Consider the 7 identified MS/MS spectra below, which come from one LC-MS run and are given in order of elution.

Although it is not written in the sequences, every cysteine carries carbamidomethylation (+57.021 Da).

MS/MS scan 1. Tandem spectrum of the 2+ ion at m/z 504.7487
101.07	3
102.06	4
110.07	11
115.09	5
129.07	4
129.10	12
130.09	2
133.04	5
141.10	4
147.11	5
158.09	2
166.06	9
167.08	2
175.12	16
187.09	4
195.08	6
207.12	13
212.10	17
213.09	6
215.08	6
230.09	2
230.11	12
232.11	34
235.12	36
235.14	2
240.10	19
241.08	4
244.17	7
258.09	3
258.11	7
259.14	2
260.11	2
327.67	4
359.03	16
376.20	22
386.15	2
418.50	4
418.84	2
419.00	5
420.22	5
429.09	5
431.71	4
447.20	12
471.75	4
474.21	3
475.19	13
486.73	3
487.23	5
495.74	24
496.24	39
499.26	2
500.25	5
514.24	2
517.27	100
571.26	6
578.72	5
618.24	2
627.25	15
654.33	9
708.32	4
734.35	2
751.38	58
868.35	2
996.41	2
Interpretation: QEPHPGTSR
Certainty: 0.99
Alternatives: none
Explained intensity: 64%
Fragment ions:
101.07	3	a1
102.06	4	immonium E
110.07	11	immonium H
115.09	5	?
129.07	4	?
129.10	12	?
130.09	2	?
133.04	5	?
141.10	4	?
147.11	5	?
158.09	2	y1-17
166.06	9	?
167.08	2	?
175.12	16	y1
187.09	4	?
195.08	6	?
207.12	13	internal PH-28
212.10	17	?
213.09	6	?
215.08	6	?
230.09	2	?
230.11	12	a2
232.11	34	?
235.12	36	internal PH
235.14	2	?
240.10	19	b2-18
241.08	4	b2-17
244.17	7	?
258.09	3	?
258.11	7	?
259.14	2	y5^2
260.11	2	?
327.67	4	y6^2
359.03	16	?
376.20	22	y7^2
386.15	2	?
418.50	4	?
418.84	2	?
419.00	5	?
420.22	5	y4
429.09	5	?
431.71	4	y8-18^2
447.20	12	?
471.75	4	?
474.21	3	b4-18
475.19	13	b4-17
486.73	3	?
487.23	5	?
495.74	24	prec-18^2
496.24	39	prec-17^2
499.26	2	y5-18
500.25	5	y5-17
514.24	2	?
517.27	100	y5
571.26	6	b5-18
578.72	5	?
618.24	2	?
627.25	15	?
654.33	9	y6
708.32	4	?
734.35	2	y7-17
751.38	58	y7
868.35	2	?
996.41	2	?

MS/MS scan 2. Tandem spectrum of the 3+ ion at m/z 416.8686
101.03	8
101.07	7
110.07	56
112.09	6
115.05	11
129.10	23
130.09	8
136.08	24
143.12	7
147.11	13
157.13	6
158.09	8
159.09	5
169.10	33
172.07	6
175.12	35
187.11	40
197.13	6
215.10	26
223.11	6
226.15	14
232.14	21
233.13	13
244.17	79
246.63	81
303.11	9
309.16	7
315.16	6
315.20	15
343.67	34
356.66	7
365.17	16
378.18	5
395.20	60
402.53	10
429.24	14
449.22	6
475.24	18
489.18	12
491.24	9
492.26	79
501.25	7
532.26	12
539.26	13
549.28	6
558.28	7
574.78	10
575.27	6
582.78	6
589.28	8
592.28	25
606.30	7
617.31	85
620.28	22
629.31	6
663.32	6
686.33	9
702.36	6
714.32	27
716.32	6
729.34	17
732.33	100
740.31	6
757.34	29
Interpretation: [+43.0058]-GAYREHPYGR
Certainty: 0.99
Alternatives: none
Explained intensity: 42%
Fragment ions:
101.03	8	b1
101.07	7	?
110.07	56	immonium H
112.09	6	immonium R-17
115.05	11	?
129.10	23	?
130.09	8	?
136.08	24	immonium Y
143.12	7	?
147.11	13	?
157.13	6	?
158.09	8	y1-17
159.09	5	?
169.10	33	?
172.07	6	b2
175.12	35	y1
187.11	40	?
197.13	6	?
215.10	26	?
223.11	6	?
226.15	14	?
232.14	21	y2
233.13	13	?
244.17	79	?
246.63	81	y4^2
303.11	9	?
309.16	7	?
315.16	6	y5^2
315.20	15	?
343.67	34	?
356.66	7	?
365.17	16	?
378.18	5	y3-17
395.20	60	y3
402.53	10	?
429.24	14	?
449.22	6	y7-17^2
475.24	18	?
489.18	12	?
491.24	9	b4
492.26	79	y4
501.25	7	?
532.26	12	?
539.26	13	y8^2
549.28	6	?
558.28	7	?
574.78	10	y9^2
575.27	6	?
582.78	6	?
589.28	8	?
592.28	25	a5
606.30	7	?
617.31	85	?
620.28	22	b5
629.31	6	?
663.32	6	?
686.33	9	?
702.36	6	?
714.32	27	?
716.32	6	?
729.34	17	a6
732.33	100	?
740.31	6	b6-17
757.34	29	b6
Probable co-eluting peptide: VDGMNAPK/2 at m/z 416.21, with y1 147.11, b2 215.10, y2 244.17, y3 315.20, y4 429.24, y6 617.31, y7 732.33

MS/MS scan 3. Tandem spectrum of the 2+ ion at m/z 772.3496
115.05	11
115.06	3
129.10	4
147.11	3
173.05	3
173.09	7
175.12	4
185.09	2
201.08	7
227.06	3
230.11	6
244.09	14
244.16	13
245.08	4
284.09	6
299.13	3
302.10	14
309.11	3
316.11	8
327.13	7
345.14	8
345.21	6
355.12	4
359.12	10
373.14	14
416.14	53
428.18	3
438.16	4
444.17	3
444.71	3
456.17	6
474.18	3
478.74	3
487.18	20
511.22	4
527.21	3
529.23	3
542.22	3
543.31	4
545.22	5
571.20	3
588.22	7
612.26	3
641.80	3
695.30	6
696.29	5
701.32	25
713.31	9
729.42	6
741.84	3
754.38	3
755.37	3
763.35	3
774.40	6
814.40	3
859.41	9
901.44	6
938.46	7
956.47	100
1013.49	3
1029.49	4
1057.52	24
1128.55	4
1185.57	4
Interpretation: [+43.0058]-AEDGATPSPSNETPK
Certainty: 0.99
Alternatives: none
Explained intensity: 62%
Fragment ions:
115.05	11	?
115.06	3	?
129.10	4	?
147.11	3	?
173.05	3	?
173.09	7	?
175.12	4	?
185.09	2	?
201.08	7	?
227.06	3	?
230.11	6	?
244.09	14	b2
244.16	13	?
245.08	4	internal ED
284.09	6	internal EDG-18
299.13	3	?
302.10	14	internal EDG
309.11	3	?
316.11	8	?
327.13	7	internal NET-18
345.14	8	internal NET
345.21	6	y3
355.12	4	?
359.12	10	b3
373.14	14	internal EDGA
416.14	53	b4
428.18	3	internal PSNE
438.16	4	?
444.17	3	?
444.71	3	?
456.17	6	?
474.18	3	?
478.74	3	y9^2
487.18	20	b5
511.22	4	?
527.21	3	?
529.23	3	internal PSNET
542.22	3	?
543.31	4	?
545.22	5	?
571.20	3	?
588.22	7	b6
612.26	3	internal PSPSNE
641.80	3	y13-18^2
695.30	6	?
696.29	5	?
701.32	25	?
713.31	9	?
729.42	6	?
741.84	3	?
754.38	3	y7-18
755.37	3	?
763.35	3	prec-18^2
774.40	6	?
814.40	3	?
859.41	9	y8
901.44	6	?
938.46	7	y9-18
956.47	100	y9
1013.49	3	?
1029.49	4	?
1057.52	24	y10
1128.55	4	y11
1185.57	4	y12

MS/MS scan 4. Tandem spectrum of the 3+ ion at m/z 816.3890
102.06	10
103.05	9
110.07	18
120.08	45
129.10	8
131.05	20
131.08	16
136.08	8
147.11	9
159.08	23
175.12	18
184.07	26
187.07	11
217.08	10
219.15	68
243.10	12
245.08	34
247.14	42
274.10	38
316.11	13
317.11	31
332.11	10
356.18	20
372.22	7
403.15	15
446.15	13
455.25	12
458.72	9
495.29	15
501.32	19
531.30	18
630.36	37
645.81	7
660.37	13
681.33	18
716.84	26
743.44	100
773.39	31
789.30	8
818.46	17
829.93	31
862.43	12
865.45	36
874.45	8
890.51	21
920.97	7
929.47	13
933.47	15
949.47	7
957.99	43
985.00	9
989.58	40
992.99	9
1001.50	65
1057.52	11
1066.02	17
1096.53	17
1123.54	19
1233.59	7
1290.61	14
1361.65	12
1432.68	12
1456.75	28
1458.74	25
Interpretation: [+43.0058]-SADESGQALLAAGHYASDEVREK
Certainty: 0.99
Alternatives: none
Explained intensity: 57%
Fragment ions:
102.06	10	immonium E
103.05	9	a1
110.07	18	immonium H
120.08	45	?
129.10	8	y1-18
131.05	20	b1
131.08	16	internal AS-28
136.08	8	immonium Y
147.11	9	y1
159.08	23	internal AS
175.12	18	?
184.07	26	b2-18
187.07	11	internal AD
217.08	10	internal ES
219.15	68	?
243.10	12	?
245.08	34	internal DE
247.14	42	?
274.10	38	internal ESG
316.11	13	internal ADE
317.11	31	b3
332.11	10	internal DES
356.18	20	?
372.22	7	?
403.15	15	internal ADES
446.15	13	b4
455.25	12	?
458.72	9	y8-17^2
495.29	15	?
501.32	19	?
531.30	18	?
630.36	37	?
645.81	7	y11^2
660.37	13	y5
681.33	18	y12^2
716.84	26	y13^2
743.44	100	?
773.39	31	y14^2
789.30	8	b8
818.46	17	?
829.93	31	y15^2
862.43	12	y7
865.45	36	y16^2
874.45	8	?
890.51	21	?
920.97	7	y17-17^2
929.47	13	y17^2
933.47	15	y8
949.47	7	y18-17^2
957.99	43	y18^2
985.00	9	?
989.58	40	?
992.99	9	y19-17^2
1001.50	65	y19^2
1057.52	11	?
1066.02	17	y20^2
1096.53	17	y9
1123.54	19	y21^2
1233.59	7	y10
1290.61	14	y11
1361.65	12	y12
1432.68	12	y13
1456.75	28	?
1458.74	25	?

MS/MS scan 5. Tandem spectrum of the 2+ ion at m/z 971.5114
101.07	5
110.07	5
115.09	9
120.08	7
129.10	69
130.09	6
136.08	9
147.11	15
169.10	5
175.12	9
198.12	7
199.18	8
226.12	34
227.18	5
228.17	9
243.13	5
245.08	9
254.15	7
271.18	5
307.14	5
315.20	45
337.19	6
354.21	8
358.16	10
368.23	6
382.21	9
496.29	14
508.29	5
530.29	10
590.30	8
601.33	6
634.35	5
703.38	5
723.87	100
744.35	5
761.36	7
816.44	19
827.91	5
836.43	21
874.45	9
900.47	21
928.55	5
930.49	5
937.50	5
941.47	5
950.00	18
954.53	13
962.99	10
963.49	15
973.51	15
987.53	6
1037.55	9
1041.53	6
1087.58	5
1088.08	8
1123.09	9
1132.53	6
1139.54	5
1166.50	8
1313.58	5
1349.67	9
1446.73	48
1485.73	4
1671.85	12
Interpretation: [+43.0058]-VKPQPPLSDAYLSGMPAK
Certainty: 0.99
Alternatives: none
Explained intensity: 65%
Fragment ions:
101.07	5	immonium Q
110.07	5	?
115.09	9	a1
120.08	7	?
129.10	69	y1-18
130.09	6	y1-17
136.08	9	immonium Y
147.11	15	y1
169.10	5	internal PA
175.12	9	?
198.12	7	internal PQ-28
199.18	8	?
226.12	34	internal PQ
227.18	5	?
228.17	9	?
243.13	5	?
245.08	9	?
254.15	7	b2-17
271.18	5	b2
307.14	5	?
315.20	45	y3
337.19	6	?
354.21	8	internal KPQ
358.16	10	?
368.23	6	b3
382.21	9	?
496.29	14	b4
508.29	5	?
530.29	10	?
590.30	8	y6
601.33	6	?
634.35	5	?
703.38	5	y7
723.87	100	y14^2
744.35	5	?
761.36	7	?
816.44	19	?
827.91	5	y16-17^2
836.43	21	y16^2
874.45	9	?
900.47	21	y17^2
928.55	5	?
930.49	5	?
937.50	5	?
941.47	5	?
950.00	18	?
954.53	13	?
962.99	10	prec-17^2
963.49	15	prec-17^2 isotope
973.51	15	?
987.53	6	b9-18
1037.55	9	?
1041.53	6	?
1087.58	5	?
1088.08	8	?
1123.09	9	?
1132.53	6	?
1139.54	5	y11
1166.50	8	?
1313.58	5	?
1349.67	9	y13
1446.73	48	y14
1485.73	4	?
1671.85	12	y16

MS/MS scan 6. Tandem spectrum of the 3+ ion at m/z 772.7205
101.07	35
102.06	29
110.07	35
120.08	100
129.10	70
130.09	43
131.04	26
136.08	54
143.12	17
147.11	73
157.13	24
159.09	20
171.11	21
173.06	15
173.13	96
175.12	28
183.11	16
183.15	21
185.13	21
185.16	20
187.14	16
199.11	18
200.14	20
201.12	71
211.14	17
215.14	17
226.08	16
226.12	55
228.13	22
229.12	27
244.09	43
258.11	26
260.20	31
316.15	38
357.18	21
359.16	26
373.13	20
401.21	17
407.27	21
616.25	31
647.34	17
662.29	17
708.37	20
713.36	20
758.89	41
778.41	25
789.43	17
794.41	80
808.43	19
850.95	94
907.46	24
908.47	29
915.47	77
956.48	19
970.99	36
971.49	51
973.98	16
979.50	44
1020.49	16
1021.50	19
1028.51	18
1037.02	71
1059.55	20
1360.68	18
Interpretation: [+43.0058]-SLDQEIARPLENENQEFLK
Certainty: 0.99
Alternatives: none
Explained intensity: 69%
Fragment ions:
101.07	35	immonium Q
102.06	29	immonium E
110.07	35	?
120.08	100	immonium F
129.10	70	y1-18
130.09	43	y1-17
131.04	26	b1
136.08	54	?
143.12	17	?
147.11	73	y1
157.13	24	internal IA-28
159.09	20	?
171.11	21	?
173.06	15	?
173.13	96	?
175.12	28	?
183.11	16	?
183.15	21	internal PL-28
185.13	21	internal IA
185.16	20	?
187.14	16	?
199.11	18	?
200.14	20	?
201.12	71	internal LD-28
211.14	17	internal PL
215.14	17	?
226.08	16	?
226.12	55	b2-18
228.13	22	?
229.12	27	internal LD
244.09	43	internal DQ
258.11	26	internal QE
260.20	31	y2
316.15	38	?
357.18	21	internal LDQ
359.16	26	b3
373.13	20	internal DQE
401.21	17	?
407.27	21	y3
616.25	31	b5
647.34	17	y5-17
662.29	17	?
708.37	20	?
713.36	20	?
758.89	41	y12^2
778.41	25	y6
789.43	17	?
794.41	80	y13^2
808.43	19	?
850.95	94	y14^2
907.46	24	y7
908.47	29	?
915.47	77	y15^2
956.48	19	b8
970.99	36	y16-17^2
971.49	51	y16-17^2 isotope
973.98	16	?
979.50	44	y16^2
1020.49	16	?
1021.50	19	y8
1028.51	18	y17-17^2
1037.02	71	y17^2
1059.55	20	?
1360.68	18	y11

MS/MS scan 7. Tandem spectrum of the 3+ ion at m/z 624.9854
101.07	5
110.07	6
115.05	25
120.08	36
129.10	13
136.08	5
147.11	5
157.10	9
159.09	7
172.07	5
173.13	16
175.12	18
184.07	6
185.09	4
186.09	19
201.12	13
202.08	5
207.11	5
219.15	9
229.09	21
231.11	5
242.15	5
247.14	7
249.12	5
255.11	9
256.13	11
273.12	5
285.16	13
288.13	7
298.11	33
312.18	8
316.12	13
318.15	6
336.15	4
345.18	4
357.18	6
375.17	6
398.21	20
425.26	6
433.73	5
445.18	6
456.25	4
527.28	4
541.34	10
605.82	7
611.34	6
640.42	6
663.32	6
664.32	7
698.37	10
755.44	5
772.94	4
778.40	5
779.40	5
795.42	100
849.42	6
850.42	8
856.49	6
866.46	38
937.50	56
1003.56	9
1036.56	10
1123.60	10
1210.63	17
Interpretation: [+43.0058]-ANSFTVSSVAAPSWLHR
Certainty: 0.99
Alternatives: none
Explained intensity: 75%
Fragment ions:
101.07	5	?
110.07	6	immonium H
115.05	25	b1
120.08	36	immonium F
129.10	13	?
136.08	5	?
147.11	5	?
157.10	9	internal PS-28
159.09	7	immonium W
172.07	5	?
173.13	16	internal TV-28
175.12	18	y1
184.07	6	internal NS-18
185.09	4	internal PS
186.09	19	?
201.12	13	internal TV
202.08	5	internal NS
207.11	5	?
219.15	9	?
229.09	21	b2
231.11	5	internal FT-18
242.15	5	internal VAA
247.14	7	?
249.12	5	internal FT
255.11	9	?
256.13	11	internal APS
273.12	5	?
285.16	13	?
288.13	7	a3
298.11	33	b3-18
312.18	8	y2
316.12	13	b3
318.15	6	internal SFT-18
336.15	4	internal SFT
345.18	4	internal SSVA
357.18	6	?
375.17	6	?
398.21	20	y6^2
425.26	6	y3
433.73	5	y7^2
445.18	6	b4-18
456.25	4	?
527.28	4	?
541.34	10	?
605.82	7	y11^2
611.34	6	y4
640.42	6	?
663.32	6	?
664.32	7	?
698.37	10	y5
755.44	5	?
772.94	4	?
778.40	5	y6-17
779.40	5	?
795.42	100	y6
849.42	6	?
850.42	8	?
856.49	6	?
866.46	38	y7
937.50	56	y8
1003.56	9	?
1036.56	10	y9
1123.60	10	y10
1210.63	17	y11

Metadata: The sample was taken from Homo sapiens. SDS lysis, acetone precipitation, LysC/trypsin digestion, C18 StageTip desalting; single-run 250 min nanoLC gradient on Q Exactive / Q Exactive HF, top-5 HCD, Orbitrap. Experimental condition: material: cell line; strain: KURAMOCHI. The enzyme used for digestion was trypsin. How were the ions fragmented? By HCD.